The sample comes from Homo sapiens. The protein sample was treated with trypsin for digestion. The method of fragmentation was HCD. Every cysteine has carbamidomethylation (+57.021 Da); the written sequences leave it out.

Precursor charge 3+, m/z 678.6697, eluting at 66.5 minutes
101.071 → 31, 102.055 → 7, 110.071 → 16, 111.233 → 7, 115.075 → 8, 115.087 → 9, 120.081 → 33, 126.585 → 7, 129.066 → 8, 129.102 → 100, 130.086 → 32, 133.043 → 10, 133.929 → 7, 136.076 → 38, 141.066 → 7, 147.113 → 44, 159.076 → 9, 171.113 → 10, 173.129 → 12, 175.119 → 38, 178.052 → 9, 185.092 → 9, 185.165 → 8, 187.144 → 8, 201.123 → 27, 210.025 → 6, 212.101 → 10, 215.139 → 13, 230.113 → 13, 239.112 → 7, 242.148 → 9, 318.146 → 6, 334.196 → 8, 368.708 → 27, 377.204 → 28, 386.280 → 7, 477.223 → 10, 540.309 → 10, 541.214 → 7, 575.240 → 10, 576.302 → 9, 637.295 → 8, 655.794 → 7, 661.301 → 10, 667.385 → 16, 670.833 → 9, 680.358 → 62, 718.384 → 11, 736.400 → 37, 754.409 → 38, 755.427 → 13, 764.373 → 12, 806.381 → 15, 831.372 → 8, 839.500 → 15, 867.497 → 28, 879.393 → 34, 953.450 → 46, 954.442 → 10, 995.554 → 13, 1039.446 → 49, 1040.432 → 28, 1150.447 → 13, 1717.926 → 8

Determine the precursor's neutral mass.
The neutral mass is 2032.987 Da, from (m/z − 1.00728) × 3.

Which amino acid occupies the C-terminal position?
K = lysine.

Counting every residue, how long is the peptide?
Number of residues: 18.

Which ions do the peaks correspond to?
y1 147.113, y3 377.204, y5 576.302, y7 764.373, y8 879.393, y9 1039.446, y17 2+ 953.450, b6 667.385, b6 2+ 334.196, b7 754.409, b8 867.497, b9 995.554, y1-H2O 129.102, y1-NH3 130.086, y10-NH3 1150.447, y10-H2O 2+ 575.240, b7-H2O 736.400, b7-H2O 2+ 368.708, a1 101.071, a8 839.500, imm. E 102.055, imm. C(cam) 133.043

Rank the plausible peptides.
  QRPLTASLQCN(+0.98)STAQTEK - confident

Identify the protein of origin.
CGG triplet repeat-binding protein 1 (CGGBP1, Q9UFW8), residues 83 to 100.

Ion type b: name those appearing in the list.
b6, b7, b8 and b9.